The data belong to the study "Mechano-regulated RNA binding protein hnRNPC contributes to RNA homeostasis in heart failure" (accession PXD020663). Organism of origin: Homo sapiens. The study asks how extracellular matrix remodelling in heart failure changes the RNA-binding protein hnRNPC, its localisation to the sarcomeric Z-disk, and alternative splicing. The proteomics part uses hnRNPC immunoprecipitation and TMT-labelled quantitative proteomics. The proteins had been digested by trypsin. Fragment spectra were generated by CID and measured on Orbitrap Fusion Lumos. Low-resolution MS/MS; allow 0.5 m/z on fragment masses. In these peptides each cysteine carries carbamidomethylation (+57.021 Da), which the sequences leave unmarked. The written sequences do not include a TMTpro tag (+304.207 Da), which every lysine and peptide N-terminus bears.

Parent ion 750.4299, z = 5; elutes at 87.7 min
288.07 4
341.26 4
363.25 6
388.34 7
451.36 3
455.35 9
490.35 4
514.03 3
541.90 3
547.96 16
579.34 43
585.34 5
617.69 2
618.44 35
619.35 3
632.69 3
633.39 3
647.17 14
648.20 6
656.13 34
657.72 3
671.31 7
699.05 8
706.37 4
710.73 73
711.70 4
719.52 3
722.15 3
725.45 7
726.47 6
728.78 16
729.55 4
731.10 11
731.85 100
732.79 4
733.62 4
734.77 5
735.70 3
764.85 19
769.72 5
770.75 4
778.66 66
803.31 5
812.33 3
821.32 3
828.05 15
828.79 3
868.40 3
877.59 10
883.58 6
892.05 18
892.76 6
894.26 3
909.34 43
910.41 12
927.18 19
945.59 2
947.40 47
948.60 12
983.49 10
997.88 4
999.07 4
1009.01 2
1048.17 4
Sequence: IENMEDKATLVLQVVDKPSPPQDLR - 99%
Source protein: Myosin-binding protein C, cardiac-type (MYBPC3, Q14896)
Organism: Homo sapiens
Neutral mass: 3747.113 Da
Matched peaks:
y11++: 778.66
b17+++: 947.40
y8: 909.34
b11++: 927.18
y13++: 892.05
y10++: 728.78
y12++: 828.05
y8 isotope: 910.41
b10++: 877.59
b12++: 983.49
y8++: 455.35
y6: 725.45
y2: 288.07
a3: 633.39
y7: 812.33